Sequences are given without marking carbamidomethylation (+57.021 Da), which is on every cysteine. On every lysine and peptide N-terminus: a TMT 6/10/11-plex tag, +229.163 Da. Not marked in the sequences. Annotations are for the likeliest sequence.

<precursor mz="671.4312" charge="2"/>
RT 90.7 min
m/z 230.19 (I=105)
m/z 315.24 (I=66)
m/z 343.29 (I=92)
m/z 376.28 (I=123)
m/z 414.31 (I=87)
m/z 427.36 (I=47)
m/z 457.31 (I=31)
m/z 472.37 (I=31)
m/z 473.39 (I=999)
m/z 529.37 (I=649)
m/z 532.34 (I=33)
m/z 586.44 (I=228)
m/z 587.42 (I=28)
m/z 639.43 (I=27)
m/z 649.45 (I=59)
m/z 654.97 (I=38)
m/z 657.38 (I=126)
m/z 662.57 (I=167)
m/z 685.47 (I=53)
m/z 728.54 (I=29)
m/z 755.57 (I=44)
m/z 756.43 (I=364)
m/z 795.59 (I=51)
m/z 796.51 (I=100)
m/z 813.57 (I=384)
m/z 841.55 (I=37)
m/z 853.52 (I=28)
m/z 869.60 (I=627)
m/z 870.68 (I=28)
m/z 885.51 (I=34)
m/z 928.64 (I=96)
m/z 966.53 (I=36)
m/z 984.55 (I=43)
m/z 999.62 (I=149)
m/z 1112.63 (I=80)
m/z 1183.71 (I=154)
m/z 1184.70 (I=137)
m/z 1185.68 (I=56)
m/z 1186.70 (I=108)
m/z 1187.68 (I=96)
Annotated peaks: y1 +K at 376.28; y2 +P at 473.39; y3 +I at 586.44; y4 +V at 685.47; y5 +Q at 813.57; y6 +D at 928.64; y7 +A at 999.62; b1 +I at 343.29; b2 +A at 414.31; b3 +D at 529.37; b4 +Q at 657.38; b5 +V at 756.43; b6 +I at 869.60; b7 +P at 966.53; y5-H2O at 795.59; y5-NH3 at 796.51; b4-H2O at 639.43; a1 at 315.24; a5 at 728.54; a6 at 841.55; parent-H2O++ at 662.57; y3 M+1 at 587.42; b6 M+1 at 870.68
Possible sequences: {"IADQVIPK": "firm"}
PTMs: only the fixed ones
Elemental formula: C56[13C]8H110N12[15N]2O16
Precursor error: +3.4 ppm
Matched intensity: 80%
Backbone bonds with an ion: 7 of 7
Source protein: DNA-directed RNA polymerase III subunit RPC2 (POLR3B, Q9NW08)
Protein positions: 387-394
Taxon: Homo sapiens
Residues whose order the peaks leave open: none

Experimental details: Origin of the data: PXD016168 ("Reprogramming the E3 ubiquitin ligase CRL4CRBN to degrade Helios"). The sample originates from Homo sapiens. Experimental condition: run type: fraction series; strain: Jurkat; material: cells; health: T-cell acute lymphoblastic leukemia cell line; time: 4 hours; tmt channels: vehicle (DMSO) x3, ALV1 1 µM, ALV2 1 µM; fraction: 7. Cleavage enzyme: trypsin. Fragment spectra were generated by CID and measured on Orbitrap Fusion Lumos. Fragment masses are of low resolution, good to about 0.5 m/z.